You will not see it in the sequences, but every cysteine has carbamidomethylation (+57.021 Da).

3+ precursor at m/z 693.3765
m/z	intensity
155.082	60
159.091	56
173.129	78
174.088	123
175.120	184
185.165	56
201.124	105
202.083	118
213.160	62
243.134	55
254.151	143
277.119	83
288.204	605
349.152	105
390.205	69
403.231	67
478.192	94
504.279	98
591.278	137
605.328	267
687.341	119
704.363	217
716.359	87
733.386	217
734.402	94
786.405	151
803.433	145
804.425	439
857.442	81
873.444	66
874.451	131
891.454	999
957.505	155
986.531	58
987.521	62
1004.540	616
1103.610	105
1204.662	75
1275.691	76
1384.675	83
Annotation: y1 (175.120), y2 (288.204), y3 (403.231), y4 (504.279), y5 (605.328), y6 (733.386), y7 (804.425), y8 (891.454), y9 (1004.540), y10 (1103.610), y11 (1204.662), y12 (1275.691), b2 (202.083), b3 (349.152), b4 (478.192), b5 (591.278), b6 (704.363), b7 (803.433), y6-NH3 (716.359), y8-H2O (873.444), y9-H2O (986.531), y9-NH3 (987.521), b6-NH3 (687.341), b7-NH3 (786.405), b8-NH3 (857.442), b9-H2O (957.505), a2 (174.088), internal TV-CO (173.129), internal LV-CO (185.165), internal TV (201.124), internal LV (213.160), internal EL (243.134), internal FE (277.119), internal FEL (390.205)
Leading candidate: NSFELLVATVLSAQTTDLR (0.99)
Elemental formula: C91H152N24O31 | Calculated monoisotopic mass: 2077.1055 Da | Mass error: +1.0 ppm | Explained intensity: 91% | Backbone bonds with an ion: 17 of 18 | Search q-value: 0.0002 | Taxon: Streptomyces rimosus | Order not fixed by the main ion series: N1-S2

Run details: Sample from Streptomyces rimosus subsp. rimosus. Recorded for this sample: material: cells. The protease used was trypsin. Data were collected on Q Exactive HF. Fragments with a clear isotope pattern were recalculated as singly charged ions.